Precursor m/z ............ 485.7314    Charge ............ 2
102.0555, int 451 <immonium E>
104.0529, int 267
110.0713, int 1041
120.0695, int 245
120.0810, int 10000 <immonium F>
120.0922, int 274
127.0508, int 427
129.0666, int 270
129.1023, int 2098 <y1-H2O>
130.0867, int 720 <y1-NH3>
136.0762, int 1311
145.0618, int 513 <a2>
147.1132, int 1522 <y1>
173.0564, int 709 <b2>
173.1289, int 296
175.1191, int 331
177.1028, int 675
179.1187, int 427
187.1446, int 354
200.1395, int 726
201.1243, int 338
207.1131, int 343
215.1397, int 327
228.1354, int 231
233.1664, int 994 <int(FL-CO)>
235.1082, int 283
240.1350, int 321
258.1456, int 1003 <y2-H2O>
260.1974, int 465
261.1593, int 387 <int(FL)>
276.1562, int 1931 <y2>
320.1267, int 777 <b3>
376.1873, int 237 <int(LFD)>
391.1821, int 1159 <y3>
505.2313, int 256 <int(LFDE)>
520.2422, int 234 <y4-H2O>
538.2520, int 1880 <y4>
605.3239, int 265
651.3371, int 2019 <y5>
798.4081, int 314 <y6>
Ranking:
#1 DGFLFDEK (prob. 99%)
Formula: C45H63N9O15
Calculated mass: 969.4444 Da
Precursor error: +4.0 ppm
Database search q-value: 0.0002
Residues the ladder does not order: D1-G2

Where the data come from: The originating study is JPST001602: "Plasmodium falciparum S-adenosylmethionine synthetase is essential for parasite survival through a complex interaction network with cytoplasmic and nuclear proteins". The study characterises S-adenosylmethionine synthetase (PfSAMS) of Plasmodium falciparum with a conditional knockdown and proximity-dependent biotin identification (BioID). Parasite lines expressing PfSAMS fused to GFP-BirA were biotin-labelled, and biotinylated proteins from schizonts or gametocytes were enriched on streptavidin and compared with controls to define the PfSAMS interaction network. Enzymatic digestion was performed using trypsin. Peptide fragmentation: HCD.